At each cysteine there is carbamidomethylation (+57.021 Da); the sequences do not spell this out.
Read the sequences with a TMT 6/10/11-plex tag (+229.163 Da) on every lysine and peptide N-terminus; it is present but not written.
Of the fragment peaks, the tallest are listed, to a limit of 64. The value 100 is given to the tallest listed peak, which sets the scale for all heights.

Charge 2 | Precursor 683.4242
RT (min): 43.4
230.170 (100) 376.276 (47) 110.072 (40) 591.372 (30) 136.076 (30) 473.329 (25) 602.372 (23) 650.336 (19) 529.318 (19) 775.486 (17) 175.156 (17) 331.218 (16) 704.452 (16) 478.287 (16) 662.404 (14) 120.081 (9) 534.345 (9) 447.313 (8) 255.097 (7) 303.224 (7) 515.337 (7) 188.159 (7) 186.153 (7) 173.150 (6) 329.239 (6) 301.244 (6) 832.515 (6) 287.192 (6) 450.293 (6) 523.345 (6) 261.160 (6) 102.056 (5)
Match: TFLLQSAK
Confidence: almost certain, 99%
Formula: C58[13C]8H110N12[15N]2O16
Mass error: -6.9 ppm
Intensity explained: 56%
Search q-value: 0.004
Source protein: Ubiquitin carboxyl-terminal hydrolase (uchl3, Q504C0)
Order not fixed by the main ion series: none
Marked peaks: 376.276 y1; 447.313 y2; 534.345 y3; 662.404 y4; 775.486 y5; 331.218 b1; 478.287 b2; 591.372 b3; 704.452 b4; 832.515 b5; 303.224 a1; 450.293 a2; 120.081 imm F; 230.170 whole tag

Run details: The sample was taken from Danio rerio. Recorded for this sample: material: testis; time: 21 days exposure. The enzyme used for digestion was trypsin. Recorded on Q Exactive.